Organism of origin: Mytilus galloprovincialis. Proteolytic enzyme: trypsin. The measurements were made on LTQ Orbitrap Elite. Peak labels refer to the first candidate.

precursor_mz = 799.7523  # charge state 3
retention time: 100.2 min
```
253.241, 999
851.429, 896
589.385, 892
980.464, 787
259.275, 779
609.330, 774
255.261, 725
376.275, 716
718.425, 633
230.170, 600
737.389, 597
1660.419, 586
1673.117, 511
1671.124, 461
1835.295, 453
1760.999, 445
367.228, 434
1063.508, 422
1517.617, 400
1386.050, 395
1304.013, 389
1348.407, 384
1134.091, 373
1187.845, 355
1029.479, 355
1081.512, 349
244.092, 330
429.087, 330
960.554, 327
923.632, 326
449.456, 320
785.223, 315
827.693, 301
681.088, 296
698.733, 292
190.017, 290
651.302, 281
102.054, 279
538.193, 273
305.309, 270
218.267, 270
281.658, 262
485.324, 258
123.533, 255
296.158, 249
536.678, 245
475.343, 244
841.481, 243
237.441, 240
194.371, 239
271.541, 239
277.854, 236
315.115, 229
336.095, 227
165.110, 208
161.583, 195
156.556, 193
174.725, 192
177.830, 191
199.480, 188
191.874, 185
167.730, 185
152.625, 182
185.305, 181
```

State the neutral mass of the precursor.
Subtract 1.00728 from the m/z and multiply the result by 3: 2396.235 Da.

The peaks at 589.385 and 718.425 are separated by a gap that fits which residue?
The two peaks differ by 129.040; this matches glutamate (E), residue mass 129.043.

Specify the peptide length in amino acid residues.
Residues: 16.

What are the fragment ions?
y1+ +K(tmt) 376.275 | y2+ +V 475.343 | y3+ +N 589.385 | y4+ +E 718.425 | y6+ +EL 960.554 | b1+ +(tmt)-H 367.228 | b3+ +NQ 609.330 | b4+ +Q 737.389 | b5+ +N 851.429 | b6+ +E 980.464 | b7+ +T 1081.512 | b7-H2O+ 1063.508 | E immonium 102.054 | whole tag 230.170

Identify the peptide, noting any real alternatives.
* (tmt)-HNQQNETLNEELENVK(tmt) (0.99)